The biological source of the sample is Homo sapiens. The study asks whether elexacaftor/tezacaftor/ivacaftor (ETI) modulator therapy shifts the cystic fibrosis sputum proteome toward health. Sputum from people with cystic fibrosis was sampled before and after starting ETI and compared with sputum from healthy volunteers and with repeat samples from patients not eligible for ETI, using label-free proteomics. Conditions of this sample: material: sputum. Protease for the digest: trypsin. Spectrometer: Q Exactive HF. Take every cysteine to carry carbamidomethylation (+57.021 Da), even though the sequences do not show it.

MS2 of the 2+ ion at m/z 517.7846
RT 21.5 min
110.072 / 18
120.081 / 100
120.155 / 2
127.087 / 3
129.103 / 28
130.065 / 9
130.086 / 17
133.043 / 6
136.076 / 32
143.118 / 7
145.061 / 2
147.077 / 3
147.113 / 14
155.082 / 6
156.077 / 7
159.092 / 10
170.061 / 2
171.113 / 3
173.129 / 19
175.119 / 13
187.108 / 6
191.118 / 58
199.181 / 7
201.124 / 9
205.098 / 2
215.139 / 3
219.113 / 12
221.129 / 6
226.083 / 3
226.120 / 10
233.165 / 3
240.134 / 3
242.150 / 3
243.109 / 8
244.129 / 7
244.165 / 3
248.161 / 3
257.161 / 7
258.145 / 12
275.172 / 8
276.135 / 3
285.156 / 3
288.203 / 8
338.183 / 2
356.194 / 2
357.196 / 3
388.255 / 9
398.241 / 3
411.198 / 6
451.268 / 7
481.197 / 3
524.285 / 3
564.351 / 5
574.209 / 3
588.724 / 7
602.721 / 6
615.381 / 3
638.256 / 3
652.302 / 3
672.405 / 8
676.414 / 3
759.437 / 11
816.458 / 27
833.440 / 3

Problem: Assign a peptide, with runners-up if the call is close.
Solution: {"AFGSGGGLLQK": "99%"}

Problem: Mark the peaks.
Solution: 120.081 immonium F; 129.103 y1-H2O; 130.086 y1-NH3; 143.118 internal GL-CO; 145.061 internal GS; 147.113 y1; 171.113 internal GL; 191.118 a2; 205.098 internal FG; 219.113 b2; 242.150 internal LQ; 257.161 y2-H2O; 258.145 y2-NH3; 275.172 y2; 276.135 b3; 285.156 internal GGGL; 388.255 y3; 615.381 y6; 672.405 y7; 759.437 y8; 816.458 y9

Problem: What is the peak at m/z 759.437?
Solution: Peak m/z 759.437 -> y8: the last 8 residues (SGGGLLQK), charge 1+.

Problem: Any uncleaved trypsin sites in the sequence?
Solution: No, none.

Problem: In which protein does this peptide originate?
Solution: Nicotinamide phosphoribosyltransferase (NAMPT, P43490), residues 379 to 389.